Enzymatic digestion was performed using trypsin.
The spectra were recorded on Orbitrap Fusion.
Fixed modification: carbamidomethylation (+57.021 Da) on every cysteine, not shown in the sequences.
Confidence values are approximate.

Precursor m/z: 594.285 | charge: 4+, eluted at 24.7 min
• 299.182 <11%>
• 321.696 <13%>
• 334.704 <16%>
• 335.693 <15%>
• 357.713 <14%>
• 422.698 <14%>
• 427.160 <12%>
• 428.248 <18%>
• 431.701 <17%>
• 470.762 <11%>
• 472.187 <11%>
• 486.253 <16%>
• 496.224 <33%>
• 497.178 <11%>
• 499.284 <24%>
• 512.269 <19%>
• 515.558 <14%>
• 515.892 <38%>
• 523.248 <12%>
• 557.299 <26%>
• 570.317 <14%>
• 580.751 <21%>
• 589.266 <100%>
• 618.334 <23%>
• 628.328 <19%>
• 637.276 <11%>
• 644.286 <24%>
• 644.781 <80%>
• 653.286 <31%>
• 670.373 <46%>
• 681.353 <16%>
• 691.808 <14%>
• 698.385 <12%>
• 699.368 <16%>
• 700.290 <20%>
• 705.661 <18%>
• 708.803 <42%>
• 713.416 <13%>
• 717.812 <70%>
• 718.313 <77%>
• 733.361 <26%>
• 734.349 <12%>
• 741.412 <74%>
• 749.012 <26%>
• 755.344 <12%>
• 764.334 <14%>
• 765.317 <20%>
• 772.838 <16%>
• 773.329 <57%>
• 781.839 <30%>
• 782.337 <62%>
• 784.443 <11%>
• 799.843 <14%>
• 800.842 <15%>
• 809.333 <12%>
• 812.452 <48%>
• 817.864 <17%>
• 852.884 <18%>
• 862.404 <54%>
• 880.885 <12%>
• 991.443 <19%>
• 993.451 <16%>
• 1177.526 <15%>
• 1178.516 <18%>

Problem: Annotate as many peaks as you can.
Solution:
618.334: y(5)
733.361: y(6)
862.404: y(7)
431.701: y(7)^2
991.443: y(8)
496.224: y(8)^2
1177.526: y(9)
589.266: y(9)^2
653.286: y(10)^2
717.812: y(11)^2
781.839: y(12)^2
852.884: y(14)^2
486.253: b(4)
670.373: b(6)
335.693: b(6)^2
741.412: b(7)
812.452: b(8)
470.762: b(9)^2
422.698: y(7)-H2O^2
580.751: y(9)-NH3^2
644.286: y(10)-H2O^2
644.781: y(10)-NH3^2
708.803: y(11)-H2O^2
772.838: y(12)-H2O^2
773.329: y(12)-NH3^2
993.451: y(17)-H2O^2
713.416: a(7)
428.248: int KDLA
718.313: y(11)^2 M+1

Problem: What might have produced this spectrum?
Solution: IEKDLAAAQEQWEEDSKNNR
Chance of being right: 99%

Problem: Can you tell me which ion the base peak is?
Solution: That peak, m/z 589.266, is y(9)^2: the last 9 residues (WEEDSKNNR), charge 2+.

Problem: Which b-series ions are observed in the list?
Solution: b4, b6, b7, b8 and b9.